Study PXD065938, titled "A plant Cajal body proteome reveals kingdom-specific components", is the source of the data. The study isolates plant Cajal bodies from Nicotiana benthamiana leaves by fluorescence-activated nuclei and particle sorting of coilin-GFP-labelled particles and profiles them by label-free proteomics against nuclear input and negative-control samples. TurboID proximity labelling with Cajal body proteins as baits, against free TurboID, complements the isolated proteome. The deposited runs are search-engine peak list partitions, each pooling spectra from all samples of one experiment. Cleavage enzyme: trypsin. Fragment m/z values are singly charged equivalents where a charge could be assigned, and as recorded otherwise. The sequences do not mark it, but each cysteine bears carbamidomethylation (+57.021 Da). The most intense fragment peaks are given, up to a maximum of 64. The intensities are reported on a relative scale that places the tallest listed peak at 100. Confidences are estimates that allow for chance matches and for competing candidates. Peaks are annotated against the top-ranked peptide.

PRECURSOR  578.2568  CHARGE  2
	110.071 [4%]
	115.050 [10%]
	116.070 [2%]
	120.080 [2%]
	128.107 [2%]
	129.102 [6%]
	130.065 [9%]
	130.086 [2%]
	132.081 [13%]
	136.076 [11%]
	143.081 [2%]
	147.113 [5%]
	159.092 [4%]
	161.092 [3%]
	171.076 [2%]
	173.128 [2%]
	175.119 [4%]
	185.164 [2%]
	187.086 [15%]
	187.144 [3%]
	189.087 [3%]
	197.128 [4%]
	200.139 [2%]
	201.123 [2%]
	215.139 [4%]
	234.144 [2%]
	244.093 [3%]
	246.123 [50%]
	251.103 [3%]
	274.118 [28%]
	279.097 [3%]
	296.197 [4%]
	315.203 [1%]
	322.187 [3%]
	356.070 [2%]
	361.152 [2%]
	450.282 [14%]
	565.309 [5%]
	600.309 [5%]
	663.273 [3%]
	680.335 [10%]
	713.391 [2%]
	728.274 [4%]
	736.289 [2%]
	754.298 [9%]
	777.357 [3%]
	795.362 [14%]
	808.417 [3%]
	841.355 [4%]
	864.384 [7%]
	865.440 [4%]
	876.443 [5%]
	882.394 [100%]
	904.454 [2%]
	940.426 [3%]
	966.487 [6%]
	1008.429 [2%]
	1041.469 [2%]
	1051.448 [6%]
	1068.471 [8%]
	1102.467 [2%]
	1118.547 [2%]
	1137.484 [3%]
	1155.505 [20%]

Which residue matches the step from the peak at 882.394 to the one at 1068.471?
The distance between the peaks is 186.077, which fits the residue mass of tryptophan (W), 186.079.

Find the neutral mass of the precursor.
From (m/z − 1.00728) × 2 we get 1154.499 Da.

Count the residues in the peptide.
Number of residues: 9.

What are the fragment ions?
147.113 y1 | 450.282 y3 | 565.309 y4 | 680.335 y5 | 795.362 y6 | 882.394 y7 | 1068.471 y8 | 274.118 b2 | 361.152 b3 | 129.102 y1-18 | 130.086 y1-17 | 777.357 y6-18 | 864.384 y7-18 | 1051.448 y8-17 | 246.123 a2 | 1155.505 p | 120.080 imm. F | 159.092 imm. W

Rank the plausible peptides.
SWSDDDFRK
Match probability: 0.99

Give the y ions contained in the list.
y1, y3, y4, y5, y6, y7 and y8.

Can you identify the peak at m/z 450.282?
m/z 450.282 represents y3, namely the last 3 residues (FRK), charge 1+.

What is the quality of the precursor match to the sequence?
The m/z calculates to 578.2569, so the error is -0.2 ppm.